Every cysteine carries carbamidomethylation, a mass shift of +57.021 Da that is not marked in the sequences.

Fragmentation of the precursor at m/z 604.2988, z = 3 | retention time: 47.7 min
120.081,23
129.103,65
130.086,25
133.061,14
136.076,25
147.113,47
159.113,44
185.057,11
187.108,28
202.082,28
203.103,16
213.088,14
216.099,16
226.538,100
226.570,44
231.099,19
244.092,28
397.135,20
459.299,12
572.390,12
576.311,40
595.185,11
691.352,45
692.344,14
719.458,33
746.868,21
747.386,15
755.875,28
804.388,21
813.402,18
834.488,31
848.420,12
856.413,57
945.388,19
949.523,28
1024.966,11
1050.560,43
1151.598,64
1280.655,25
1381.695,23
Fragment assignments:
147.113  y1
459.299  y4
572.390  y5
719.458  y6
834.488  y7
949.523  y8
1050.560  y9
1151.598  y10
576.311  y10^2
1280.655  y11
1381.695  y12
691.352  y12^2
755.875  y13^2
856.413  y15^2
187.108  b2
129.103  y1-H2O
130.086  y1-NH3
746.868  y13-H2O^2
804.388  y14-NH3^2
159.113  a2
202.082  internal SN
203.103  internal TT
213.088  internal ET-H2O
216.099  internal NE-CO
231.099  internal ET
244.092  internal NE
120.081  imm F
Candidate sequences:
1. VSNETETTDDFLRGVK (0.99)
Mods: none; Formula: C76H123N21O30; Theoretical neutral mass: 1809.8745 Da; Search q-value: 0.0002; Protein match: Glucose-methanol-choline oxidoreductase N-terminal domain-containing protein (FOMPIDRAFT_1030775, S8FNA5); Position in protein: 321-336; Observed mass: 1809.875 Da; Order not shown by the fragments: R13-V15

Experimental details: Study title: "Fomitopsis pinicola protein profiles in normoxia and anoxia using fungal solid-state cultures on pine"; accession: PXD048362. Sample species: Fomitopsis pinicola. Protease for the digest: trypsin. Instrument of acquisition: Orbitrap Exploris 480.